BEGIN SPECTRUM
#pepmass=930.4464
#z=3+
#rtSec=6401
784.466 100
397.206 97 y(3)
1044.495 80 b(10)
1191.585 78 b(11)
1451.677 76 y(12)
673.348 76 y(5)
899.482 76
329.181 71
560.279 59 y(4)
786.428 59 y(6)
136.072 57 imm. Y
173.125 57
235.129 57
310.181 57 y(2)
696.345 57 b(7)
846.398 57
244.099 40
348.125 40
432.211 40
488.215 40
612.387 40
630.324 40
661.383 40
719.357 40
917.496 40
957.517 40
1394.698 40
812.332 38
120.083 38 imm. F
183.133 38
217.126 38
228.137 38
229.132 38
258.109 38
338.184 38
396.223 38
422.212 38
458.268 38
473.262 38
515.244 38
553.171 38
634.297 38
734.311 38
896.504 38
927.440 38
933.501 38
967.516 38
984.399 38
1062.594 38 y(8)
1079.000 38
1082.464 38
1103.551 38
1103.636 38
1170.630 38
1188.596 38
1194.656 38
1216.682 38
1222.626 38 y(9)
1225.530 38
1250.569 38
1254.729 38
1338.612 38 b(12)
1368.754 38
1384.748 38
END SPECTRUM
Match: VPVDPSTYGQFFGGDC[+57.0215]YLILYSYK (prob. 0.90)
Mods: carbamidomethylation on C16
Elemental formula: C132H185N27O38S
Mass error: +2.8 ppm
Intensity explained: 29%
Bond coverage: 11 of 23
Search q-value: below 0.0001
Observed mass: 2788.317 Da
Residues whose order the peaks leave open: V1-T7, Y8-Q10, G13-D15, Y17-L18, Y23-K24

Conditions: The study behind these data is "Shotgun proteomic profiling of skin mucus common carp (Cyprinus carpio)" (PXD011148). This one is from Cyprinus carpio. The study examines how common carp skin mucus proteins change after exposure to the ciliate parasite Ichthyophthirius multifiliis. Fish were exposed by cohabitation with naturally infected gourami, and their skin mucus was sampled at 1 and 9 days post-exposure, alongside non-exposed controls (3 fish per group). Experimental condition: material: skin mucus; treatment: Ichthyophthirius multifiliis exposure by cohabitation; time: 1 day post-exposure; group: exposed 1 day. The enzyme used for digestion was trypsin. These spectra were measured on TripleTOF 5600.